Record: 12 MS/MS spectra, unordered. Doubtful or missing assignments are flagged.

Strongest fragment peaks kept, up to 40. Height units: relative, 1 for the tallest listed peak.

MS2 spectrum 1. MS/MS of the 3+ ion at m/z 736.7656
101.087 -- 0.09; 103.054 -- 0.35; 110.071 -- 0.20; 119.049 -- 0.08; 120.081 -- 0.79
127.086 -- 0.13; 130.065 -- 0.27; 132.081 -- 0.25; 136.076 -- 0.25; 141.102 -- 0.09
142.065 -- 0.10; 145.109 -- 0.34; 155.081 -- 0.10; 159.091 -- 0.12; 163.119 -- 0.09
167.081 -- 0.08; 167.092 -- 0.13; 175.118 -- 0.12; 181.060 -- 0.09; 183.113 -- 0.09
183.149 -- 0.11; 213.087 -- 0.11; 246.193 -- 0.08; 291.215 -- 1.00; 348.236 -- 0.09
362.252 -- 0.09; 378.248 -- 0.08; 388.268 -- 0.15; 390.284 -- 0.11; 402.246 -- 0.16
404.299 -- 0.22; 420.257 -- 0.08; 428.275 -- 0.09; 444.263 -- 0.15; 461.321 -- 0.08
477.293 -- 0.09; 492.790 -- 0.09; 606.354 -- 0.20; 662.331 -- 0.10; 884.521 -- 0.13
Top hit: (+144.10)-K(+144.10)E(+57.02)GGLGPLNIPLLADVTR (35%)
Fragment matches:
- y(1) +R, 175.12
- y(8), 884.52
- b(6)++, 444.26
- b(7)++ +P, 492.79
- b(9)++ +LN, 606.35
- intact tag, 145.11

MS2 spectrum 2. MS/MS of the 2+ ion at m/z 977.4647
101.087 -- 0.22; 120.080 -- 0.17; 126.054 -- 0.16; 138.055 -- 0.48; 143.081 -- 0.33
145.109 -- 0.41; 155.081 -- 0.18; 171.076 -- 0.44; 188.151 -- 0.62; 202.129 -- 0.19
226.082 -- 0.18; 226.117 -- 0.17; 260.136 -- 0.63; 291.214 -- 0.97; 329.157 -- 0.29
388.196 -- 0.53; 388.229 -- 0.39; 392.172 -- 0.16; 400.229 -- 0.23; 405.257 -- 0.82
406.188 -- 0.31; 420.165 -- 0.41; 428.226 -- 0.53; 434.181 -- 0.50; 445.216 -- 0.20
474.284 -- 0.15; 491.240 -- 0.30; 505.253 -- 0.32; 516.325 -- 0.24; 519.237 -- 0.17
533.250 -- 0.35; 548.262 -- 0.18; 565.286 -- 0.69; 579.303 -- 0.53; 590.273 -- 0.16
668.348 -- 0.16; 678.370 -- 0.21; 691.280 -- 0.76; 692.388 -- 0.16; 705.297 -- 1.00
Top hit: (+144.10)-DC(+57.02)VGDVTENQIC(+71.04)NK(+144.10) (90%)
Molecular formula: C73[13C]6H132N22[15N]2O29S2; Calculated mass: 1952.9175 Da; Intensity explained: 38%; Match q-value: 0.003; Organism: Homo sapiens
Fragment matches:
- y(1) +K(+144.10), 291.21
- y(2) +N, 405.26
- y(3) +C(+71.04), 579.30
- y(4) +I, 692.39
- b(1) +(+144.10)-D, 260.14
- b(2) +C(+57.02), 420.17
- b(3) +V, 519.24
- b(5) +GD, 691.28
- y(2)-NH3, 388.23
- a(2), 392.17
- a(3), 491.24
- intact tag, 145.11

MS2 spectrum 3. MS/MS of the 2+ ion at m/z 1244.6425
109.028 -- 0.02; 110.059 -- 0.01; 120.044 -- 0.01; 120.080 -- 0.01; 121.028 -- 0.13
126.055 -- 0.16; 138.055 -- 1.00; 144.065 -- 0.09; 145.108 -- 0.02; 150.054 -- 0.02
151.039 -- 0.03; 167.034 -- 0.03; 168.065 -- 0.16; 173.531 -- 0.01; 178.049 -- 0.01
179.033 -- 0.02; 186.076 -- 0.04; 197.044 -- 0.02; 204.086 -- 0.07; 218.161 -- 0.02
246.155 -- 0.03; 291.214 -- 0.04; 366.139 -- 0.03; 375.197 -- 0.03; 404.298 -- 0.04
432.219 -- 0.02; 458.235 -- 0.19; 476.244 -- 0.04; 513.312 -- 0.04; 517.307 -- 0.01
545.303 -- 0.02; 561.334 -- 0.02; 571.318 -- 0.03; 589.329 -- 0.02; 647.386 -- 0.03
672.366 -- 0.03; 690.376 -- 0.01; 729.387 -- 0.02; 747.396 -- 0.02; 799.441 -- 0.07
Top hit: (+144.10)-TETITGFQVDAVPAN(+0.98)GQTPIQR (85%)
Molecular formula: C105[13C]3H174N29[15N]O37; Calculated mass: 2487.2727 Da; Intensity explained: 24%; Organism: Homo sapiens
Fragment matches:
- y(4), 513.31
- y(7) +GQT, 799.44
- b(1) +(+144.10)-T, 246.16
- b(2) +E, 375.20
- b(3) +T, 476.24
- b(4) +I, 589.33
- b(5) +T, 690.38
- b(6) +G, 747.40
- b(3)-H2O, 458.24
- b(4)-H2O, 571.32
- b(5)-H2O, 672.37
- b(6)-H2O, 729.39
- a(1), 218.16
- a(4), 561.33
- int(GFQV), 432.22
- imm(F), 120.08
- intact tag, 145.11

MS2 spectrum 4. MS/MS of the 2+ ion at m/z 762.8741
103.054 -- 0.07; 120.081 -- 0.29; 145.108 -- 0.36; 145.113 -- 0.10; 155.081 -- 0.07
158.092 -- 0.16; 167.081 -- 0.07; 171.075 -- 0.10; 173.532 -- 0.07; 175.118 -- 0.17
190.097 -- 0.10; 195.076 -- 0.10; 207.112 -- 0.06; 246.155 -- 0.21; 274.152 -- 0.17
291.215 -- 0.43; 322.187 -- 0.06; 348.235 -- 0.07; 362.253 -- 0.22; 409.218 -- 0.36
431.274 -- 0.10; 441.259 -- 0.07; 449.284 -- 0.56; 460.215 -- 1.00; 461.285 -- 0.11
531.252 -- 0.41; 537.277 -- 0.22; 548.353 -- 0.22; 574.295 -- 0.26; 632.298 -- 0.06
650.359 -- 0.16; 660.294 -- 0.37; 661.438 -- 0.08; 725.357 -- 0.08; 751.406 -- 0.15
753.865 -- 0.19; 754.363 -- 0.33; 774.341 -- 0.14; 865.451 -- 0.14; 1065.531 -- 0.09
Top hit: (+144.10)-EE(+57.02)AENTLQSFR (75%)
Fragment matches:
- y(1) +R, 175.12
- y(2) +F, 322.19
- y(3) +S, 409.22
- y(4) +Q, 537.28
- y(5) +L, 650.36
- y(6) +T, 751.41
- y(7) +N, 865.45
- y(9) +AE, 1065.53
- b(1) +(+144.10)-E, 274.15
- b(2) +E(+57.02), 460.22
- b(3) +A, 531.25
- b(4) +E, 660.29
- b(5) +N, 774.34
- y(1)-NH3, 158.09
- a(1), 246.16
- a(4), 632.30
- parent-H2O++, 753.87
- parent-NH3++, 754.36
- imm(F), 120.08
- intact tag, 145.11

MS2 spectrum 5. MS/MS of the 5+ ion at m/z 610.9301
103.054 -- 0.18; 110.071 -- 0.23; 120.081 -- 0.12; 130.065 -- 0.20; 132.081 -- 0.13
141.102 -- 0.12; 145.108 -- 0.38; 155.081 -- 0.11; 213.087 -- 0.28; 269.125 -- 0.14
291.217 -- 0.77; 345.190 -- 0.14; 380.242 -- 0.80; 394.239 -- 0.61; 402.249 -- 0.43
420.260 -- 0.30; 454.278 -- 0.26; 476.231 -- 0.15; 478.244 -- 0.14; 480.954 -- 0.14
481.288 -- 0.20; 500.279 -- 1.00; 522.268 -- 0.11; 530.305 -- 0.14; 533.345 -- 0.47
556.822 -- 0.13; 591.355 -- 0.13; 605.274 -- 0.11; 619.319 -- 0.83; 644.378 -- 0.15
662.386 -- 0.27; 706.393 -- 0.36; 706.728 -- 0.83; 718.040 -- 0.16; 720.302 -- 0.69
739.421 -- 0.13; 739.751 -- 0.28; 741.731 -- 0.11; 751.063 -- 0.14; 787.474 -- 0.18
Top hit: (+144.10)-AEMEDLVSSK(+144.10)DDVGK(+144.10)NVHELEK(+144.10) selected as M+2 (90%)
Molecular formula: C119[13C]12H218N32[15N]4O44S; Calculated mass: 3047.5932 Da; Intensity explained: 50%; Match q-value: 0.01; Organism: Homo sapiens
Fragment matches:
- y(1) +K(+144.10), 291.22
- y(2) +E, 420.26
- y(3) +L, 533.35
- y(4) +E, 662.39
- y(10)+++, 480.95
- y(15)+++, 706.39
- y(16)+++ +V, 739.42
- b(2) +(+144.10)-AE, 345.19
- b(3) +M, 476.23
- b(4) +E, 605.27
- b(5) +D, 720.30
- y(2)-H2O, 402.25
- y(4)-H2O, 644.38
- imm(H), 110.07
- intact tag, 145.11
- y(10)+++ 13C, 481.29
- y(15)+++ 13C, 706.73
- y(16)+++ 13C, 739.75

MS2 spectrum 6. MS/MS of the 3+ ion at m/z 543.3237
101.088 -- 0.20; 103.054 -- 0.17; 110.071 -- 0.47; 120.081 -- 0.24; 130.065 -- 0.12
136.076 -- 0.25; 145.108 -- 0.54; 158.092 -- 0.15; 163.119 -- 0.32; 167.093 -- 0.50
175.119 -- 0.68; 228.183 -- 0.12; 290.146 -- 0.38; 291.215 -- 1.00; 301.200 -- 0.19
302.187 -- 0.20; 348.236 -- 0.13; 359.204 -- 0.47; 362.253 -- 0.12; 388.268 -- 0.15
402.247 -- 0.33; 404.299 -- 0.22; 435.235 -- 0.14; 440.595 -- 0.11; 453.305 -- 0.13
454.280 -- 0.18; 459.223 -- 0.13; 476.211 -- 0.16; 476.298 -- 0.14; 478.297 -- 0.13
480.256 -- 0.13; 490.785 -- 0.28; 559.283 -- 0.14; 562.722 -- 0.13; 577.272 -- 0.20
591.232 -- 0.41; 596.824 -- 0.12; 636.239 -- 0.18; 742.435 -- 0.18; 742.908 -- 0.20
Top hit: none found

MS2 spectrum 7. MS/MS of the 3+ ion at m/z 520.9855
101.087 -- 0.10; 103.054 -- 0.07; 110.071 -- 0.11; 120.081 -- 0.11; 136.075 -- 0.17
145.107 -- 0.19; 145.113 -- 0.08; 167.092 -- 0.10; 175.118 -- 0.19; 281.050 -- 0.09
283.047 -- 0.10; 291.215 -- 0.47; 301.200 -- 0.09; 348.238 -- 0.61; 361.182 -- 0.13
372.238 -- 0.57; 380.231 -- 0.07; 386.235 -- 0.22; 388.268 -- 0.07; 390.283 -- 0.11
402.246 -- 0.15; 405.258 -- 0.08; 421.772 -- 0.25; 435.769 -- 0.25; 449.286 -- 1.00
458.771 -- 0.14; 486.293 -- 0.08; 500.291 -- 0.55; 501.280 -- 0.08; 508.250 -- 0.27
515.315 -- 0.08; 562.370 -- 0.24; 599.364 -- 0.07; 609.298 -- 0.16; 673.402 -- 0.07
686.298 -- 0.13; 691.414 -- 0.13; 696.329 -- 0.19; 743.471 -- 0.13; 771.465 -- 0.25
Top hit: (+144.10)-TK(+144.10)D(-18.01)GVVEITGK(+144.10) (70%); or (+144.10)-T(-18.01)K(+144.10)DGVVEITGK(+144.10) (15%)
Organism: Homo sapiens
Fragment matches, taking the likeliest candidate:
- y(1) +K(+144.10), 291.22
- y(2) +G, 348.24
- y(3) +T, 449.29
- y(4) +I, 562.37
- y(5) +E, 691.41
- b(5), 771.47
- b(5)++, 386.24
- b(6)++ +V, 435.77
- b(7)++ +E, 500.29
- y(5)-H2O, 673.40
- a(5), 743.47

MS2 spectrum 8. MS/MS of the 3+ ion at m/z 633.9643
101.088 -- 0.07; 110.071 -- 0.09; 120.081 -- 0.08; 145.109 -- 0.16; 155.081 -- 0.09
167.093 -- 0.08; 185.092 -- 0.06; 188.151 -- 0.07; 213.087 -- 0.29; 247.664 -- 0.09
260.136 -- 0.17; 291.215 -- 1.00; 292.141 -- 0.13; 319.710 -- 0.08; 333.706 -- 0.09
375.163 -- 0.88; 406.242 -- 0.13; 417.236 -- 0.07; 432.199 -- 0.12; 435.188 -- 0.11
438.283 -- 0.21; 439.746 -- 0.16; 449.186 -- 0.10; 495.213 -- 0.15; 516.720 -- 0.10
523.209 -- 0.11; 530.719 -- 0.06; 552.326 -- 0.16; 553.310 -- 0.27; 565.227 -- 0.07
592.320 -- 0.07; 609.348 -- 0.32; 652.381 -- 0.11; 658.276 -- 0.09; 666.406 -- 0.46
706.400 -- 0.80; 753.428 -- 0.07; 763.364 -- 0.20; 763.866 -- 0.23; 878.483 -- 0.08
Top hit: (+144.10)-DDPH(+57.02)AC(+57.02)YSTVFDK(+144.10) (70%)
Fragment matches:
- y(1) +K(+144.10), 291.22
- y(2) +D, 406.24
- y(3) +F, 553.31
- y(4) +V, 652.38
- y(5) +T, 753.43
- y(11)++, 763.36
- b(1) +(+144.10)-D, 260.14
- b(2) +D, 375.16
- b(6)++, 449.19
- b(7)++ +Y, 530.72
- b(8)-H2O++, 565.23
- int(DP-CO), 185.09
- int(DP), 213.09
- int(PH(+57.02)), 292.14
- int(PH(+57.02)AC(+57.02)), 523.21
- imm(H), 110.07
- imm(F), 120.08
- intact tag, 145.11
- y(11)++ 13C, 763.87

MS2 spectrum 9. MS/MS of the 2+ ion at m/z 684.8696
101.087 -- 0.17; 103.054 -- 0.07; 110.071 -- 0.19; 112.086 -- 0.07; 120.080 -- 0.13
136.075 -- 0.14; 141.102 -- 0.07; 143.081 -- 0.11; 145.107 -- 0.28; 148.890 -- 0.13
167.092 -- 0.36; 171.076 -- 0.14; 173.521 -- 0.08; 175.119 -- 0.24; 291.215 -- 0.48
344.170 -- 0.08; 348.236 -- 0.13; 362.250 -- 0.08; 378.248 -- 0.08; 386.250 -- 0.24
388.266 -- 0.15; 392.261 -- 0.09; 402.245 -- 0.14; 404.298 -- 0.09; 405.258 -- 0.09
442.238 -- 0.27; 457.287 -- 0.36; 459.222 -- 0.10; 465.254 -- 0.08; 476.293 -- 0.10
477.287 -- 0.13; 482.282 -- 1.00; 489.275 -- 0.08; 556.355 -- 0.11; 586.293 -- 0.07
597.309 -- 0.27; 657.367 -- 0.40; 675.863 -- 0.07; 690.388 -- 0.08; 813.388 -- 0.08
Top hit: (+144.10)-LQAVTDDH(+57.02)IR (75%)
Fragment matches:
- y(1) +R, 175.12
- y(3) +H(+57.02)I, 482.28
- y(4) +D, 597.31
- y(6) +TD, 813.39
- b(2) +(+144.10)-LQ, 386.25
- b(3) +A, 457.29
- b(4) +V, 556.36
- y(3)-NH3, 465.25
- parent-H2O++, 675.86
- imm(H), 110.07
- imm(R-NH3), 112.09
- intact tag, 145.11

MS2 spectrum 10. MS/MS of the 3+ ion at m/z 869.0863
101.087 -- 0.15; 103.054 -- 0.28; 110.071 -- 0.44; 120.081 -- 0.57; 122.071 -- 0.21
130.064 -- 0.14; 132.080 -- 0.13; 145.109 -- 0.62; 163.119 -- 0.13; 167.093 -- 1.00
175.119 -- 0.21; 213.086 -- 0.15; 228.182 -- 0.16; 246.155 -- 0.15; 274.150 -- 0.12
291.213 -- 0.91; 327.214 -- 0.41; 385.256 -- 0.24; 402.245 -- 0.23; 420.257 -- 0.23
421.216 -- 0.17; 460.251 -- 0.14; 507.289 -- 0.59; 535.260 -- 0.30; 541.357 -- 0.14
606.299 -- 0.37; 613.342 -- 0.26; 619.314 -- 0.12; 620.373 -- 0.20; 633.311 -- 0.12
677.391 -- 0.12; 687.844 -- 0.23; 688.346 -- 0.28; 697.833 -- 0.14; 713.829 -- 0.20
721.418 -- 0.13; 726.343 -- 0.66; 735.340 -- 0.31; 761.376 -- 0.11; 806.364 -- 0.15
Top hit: (+144.10)-EFNAETFTFH(+57.02)ADIC(+57.02)TLSEK(+144.10) (65%); or (+144.10)-EFNAETFTFHAD(+57.02)IC(+57.02)TLSEK(+144.10) (5%)
Fragment matches, taking the likeliest candidate:
- y(1) +K(+144.10), 291.21
- y(2) +E, 420.26
- y(3) +S, 507.29
- y(4) +L, 620.37
- y(5) +T, 721.42
- y(10)++, 687.84
- y(11)++ +F, 761.38
- b(1) +(+144.10)-E, 274.15
- b(2) +F, 421.22
- b(3) +N, 535.26
- b(4) +A, 606.30
- b(5) +E, 735.34
- b(12)++, 806.36
- y(2)-H2O, 402.25
- a(1), 246.16
- imm(H), 110.07
- imm(F), 120.08
- intact tag, 145.11
- y(10)++ 13C, 688.35

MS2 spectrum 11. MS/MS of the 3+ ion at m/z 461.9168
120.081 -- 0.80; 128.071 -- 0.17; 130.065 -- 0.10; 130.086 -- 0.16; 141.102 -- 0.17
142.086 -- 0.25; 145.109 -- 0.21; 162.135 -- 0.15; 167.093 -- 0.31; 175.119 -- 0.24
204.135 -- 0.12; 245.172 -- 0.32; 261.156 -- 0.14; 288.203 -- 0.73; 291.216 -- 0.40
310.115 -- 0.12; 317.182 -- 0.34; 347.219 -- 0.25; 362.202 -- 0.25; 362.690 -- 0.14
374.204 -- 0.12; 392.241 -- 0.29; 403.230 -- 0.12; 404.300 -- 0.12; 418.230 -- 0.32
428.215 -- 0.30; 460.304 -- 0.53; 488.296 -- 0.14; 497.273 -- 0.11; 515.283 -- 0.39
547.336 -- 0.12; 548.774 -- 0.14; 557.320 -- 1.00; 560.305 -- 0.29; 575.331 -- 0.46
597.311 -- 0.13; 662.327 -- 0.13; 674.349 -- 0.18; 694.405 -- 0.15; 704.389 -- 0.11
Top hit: (+144.10)-TLEGELH(+57.02)DLR (40%)
Fragment matches:
- y(1) +R, 175.12
- y(2) +L, 288.20
- y(3) +D, 403.23
- y(4) +H(+57.02), 597.31
- b(5), 674.35
- b(8)++ +LH(+57.02)D, 548.77
- intact tag, 145.11

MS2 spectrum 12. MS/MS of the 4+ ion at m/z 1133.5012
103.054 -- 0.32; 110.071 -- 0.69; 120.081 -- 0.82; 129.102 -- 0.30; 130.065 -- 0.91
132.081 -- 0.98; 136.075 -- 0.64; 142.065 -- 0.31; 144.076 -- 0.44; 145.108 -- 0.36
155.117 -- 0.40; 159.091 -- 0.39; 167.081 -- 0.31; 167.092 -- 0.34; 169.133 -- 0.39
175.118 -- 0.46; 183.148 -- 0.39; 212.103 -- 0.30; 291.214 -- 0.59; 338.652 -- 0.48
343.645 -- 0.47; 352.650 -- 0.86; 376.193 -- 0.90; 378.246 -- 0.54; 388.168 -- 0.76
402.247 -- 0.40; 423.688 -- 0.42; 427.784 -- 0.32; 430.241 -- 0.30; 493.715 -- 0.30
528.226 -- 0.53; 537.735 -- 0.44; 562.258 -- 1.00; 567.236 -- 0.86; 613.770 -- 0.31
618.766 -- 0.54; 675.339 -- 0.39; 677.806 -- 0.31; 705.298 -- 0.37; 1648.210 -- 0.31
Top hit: (+144.10)-C(+57.02)FDHAAGTSYVVGETWEK(+144.10)PYQGWMMVDC(+57.02)TC(+57.02)LGEGSGR selected as M+1 (45%); or (+144.10)-C(+57.02)FDHAAGTSYVVGETWEK(+144.10)PYQ(+0.98)GWMMVDC(+57.02)TC(+57.02)LGEGSGR (15%)
Fragment matches, taking the likeliest candidate:
- y(1) +R, 175.12
- y(4) +GSG, 376.19
- y(6) +GE, 562.26
- y(7) +L, 675.34
- b(3) +(+144.10)-C(+57.02)FD, 567.24
- b(4)++ +H, 352.65
- b(5)++ +A, 388.17
- b(6)++ +A, 423.69
- b(4)-H2O++, 343.65
- b(8)-H2O++, 493.72
- b(10)-H2O++, 618.77
- int(EK(+144.10)), 402.25
- imm(H), 110.07
- imm(F), 120.08
- imm(Y), 136.08
- imm(W), 159.09
- intact tag, 145.11

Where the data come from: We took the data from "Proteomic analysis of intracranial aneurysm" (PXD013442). This one is from Homo sapiens. Experimental condition: material: brain vessel tissue; groups in itraq mix: control and three intracranial aneurysm subgroups (pooled). The peptides come from proteins digested with trypsin. MS instrument: LTQ Orbitrap | fragmentation: HCD.